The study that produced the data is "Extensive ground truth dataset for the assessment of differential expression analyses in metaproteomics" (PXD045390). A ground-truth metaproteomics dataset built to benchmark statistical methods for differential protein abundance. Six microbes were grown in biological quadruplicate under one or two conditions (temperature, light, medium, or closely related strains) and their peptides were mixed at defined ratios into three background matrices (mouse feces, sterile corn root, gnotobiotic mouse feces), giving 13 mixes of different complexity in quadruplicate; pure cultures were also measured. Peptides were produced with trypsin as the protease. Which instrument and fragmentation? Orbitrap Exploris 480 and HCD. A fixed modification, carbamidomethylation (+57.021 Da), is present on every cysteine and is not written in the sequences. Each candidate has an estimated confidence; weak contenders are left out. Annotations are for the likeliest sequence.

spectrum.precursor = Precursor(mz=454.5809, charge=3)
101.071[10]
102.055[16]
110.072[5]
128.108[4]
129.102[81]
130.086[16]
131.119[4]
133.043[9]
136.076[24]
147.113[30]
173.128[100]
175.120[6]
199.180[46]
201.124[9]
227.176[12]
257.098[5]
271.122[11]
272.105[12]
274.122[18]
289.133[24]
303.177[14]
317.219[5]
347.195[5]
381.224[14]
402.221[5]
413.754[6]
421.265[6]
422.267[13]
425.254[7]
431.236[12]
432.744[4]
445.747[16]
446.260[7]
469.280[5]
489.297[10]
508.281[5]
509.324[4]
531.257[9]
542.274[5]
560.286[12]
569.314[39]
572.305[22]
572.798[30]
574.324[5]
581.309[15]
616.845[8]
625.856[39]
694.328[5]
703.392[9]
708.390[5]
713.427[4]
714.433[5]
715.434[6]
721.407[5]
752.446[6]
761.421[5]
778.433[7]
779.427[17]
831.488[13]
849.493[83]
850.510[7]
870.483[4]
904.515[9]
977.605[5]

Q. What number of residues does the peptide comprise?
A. The peptide is 12 residues long.

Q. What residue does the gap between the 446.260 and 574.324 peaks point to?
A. Spacing 128.064 -> glutamine (Q), residue mass 128.059.

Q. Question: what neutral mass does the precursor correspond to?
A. 1360.721 Da, calculated as (m/z − 1.00728) × 3.

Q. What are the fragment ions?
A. 147.113 [y1 +K], 347.195 [y3 +AE], 446.260 [y4 +V], 574.324 [y5 +Q], 904.515 [y8 +TTK], 581.309 [y10++ +QE], 201.124 [b2 +SI], 508.281 [b9++], 129.102 [y1-H2O], 130.086 [y1-NH3], 572.305 [y10-H2O++], 572.798 [y10-NH3++], 173.128 [a2], 101.071 [immonium Q], 102.055 [immonium E]

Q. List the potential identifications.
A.
- SIQETTKQVAEK 99%

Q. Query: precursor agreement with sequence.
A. Theory gives m/z 454.5805; the error is then +0.8 ppm.

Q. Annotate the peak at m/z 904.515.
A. The ion y8 gives the peak at m/z 904.515; it corresponds to the last 8 residues (TTKQVAEK), charge 1+.

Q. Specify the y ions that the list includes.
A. y1, y3, y4, y5, y8 and y10.

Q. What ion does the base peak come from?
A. The ion at m/z 173.128 is a2, corresponding to the first 2 residues (SI), charge 1+, minus CO.